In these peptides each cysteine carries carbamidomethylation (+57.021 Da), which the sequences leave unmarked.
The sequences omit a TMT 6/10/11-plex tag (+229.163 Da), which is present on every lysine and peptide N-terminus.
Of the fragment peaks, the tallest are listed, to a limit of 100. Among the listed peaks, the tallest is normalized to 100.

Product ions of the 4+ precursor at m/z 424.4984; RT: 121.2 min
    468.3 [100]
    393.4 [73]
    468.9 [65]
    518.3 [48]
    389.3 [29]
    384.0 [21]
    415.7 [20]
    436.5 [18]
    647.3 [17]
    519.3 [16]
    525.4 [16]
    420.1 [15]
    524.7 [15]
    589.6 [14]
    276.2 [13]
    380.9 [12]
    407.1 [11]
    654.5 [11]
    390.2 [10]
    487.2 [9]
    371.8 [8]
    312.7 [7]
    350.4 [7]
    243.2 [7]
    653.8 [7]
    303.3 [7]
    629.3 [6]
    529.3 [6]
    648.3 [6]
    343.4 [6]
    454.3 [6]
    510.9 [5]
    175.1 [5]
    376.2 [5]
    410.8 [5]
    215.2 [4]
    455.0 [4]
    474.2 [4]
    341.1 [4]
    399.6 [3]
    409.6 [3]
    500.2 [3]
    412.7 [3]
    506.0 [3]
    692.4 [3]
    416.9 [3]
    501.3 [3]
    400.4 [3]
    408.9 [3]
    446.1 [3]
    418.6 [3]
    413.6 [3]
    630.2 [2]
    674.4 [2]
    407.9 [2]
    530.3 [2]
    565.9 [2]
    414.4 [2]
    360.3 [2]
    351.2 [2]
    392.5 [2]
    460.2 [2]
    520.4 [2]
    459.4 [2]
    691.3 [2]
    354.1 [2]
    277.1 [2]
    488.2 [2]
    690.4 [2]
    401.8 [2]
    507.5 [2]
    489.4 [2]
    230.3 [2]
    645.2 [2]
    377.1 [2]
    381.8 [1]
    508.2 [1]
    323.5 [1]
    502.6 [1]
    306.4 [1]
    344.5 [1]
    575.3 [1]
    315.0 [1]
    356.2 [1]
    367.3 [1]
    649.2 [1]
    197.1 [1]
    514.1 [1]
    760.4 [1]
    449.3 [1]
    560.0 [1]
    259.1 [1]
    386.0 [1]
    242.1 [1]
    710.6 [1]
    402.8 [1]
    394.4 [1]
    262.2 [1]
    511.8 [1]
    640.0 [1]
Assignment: LADRIHLEELTR - very high, 99%
Share of listed intensity explained: 56%
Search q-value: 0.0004
Protein: Xaa-Pro dipeptidase (Pepd, Q5I0D7)
Residues: 332-343
Taxon: Rattus norvegicus
Order not shown by the fragments: L1-A2, R4-H6
Fragment annotation: b6 2+ at 468.3, b8 3+ at 393.4, y4 at 518.3, y3 at 389.3, b9 3+ at 436.5, y5 at 647.3, y4 13C at 519.3, prec-H2O 4+ at 420.1, b7 2+ at 524.7, b8 2+ at 589.6, y2 at 276.2, y6 2+ at 380.9, y3 13C at 390.2, y6-H2O 2+ at 371.8, y5-H2O at 629.3, b3 at 529.3, y5 13C at 648.3, y1 at 175.1, y4-H2O at 500.2, y5-H2O 13C at 630.2, b3 13C at 530.3, b2 at 414.4

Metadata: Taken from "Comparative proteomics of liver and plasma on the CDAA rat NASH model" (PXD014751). The sample is from Rattus norvegicus. Conditions of this sample: strain: Han Wistar (RjHan:WI); time: 12 weeks on diet; diet: CDAA and CSAA animals mixed in one TMT plex. Protease: trypsin. The instrument in this experiment was Orbitrap Fusion Lumos; ions were fragmented by CID. The fragment scans are low resolution (about ±0.5 m/z).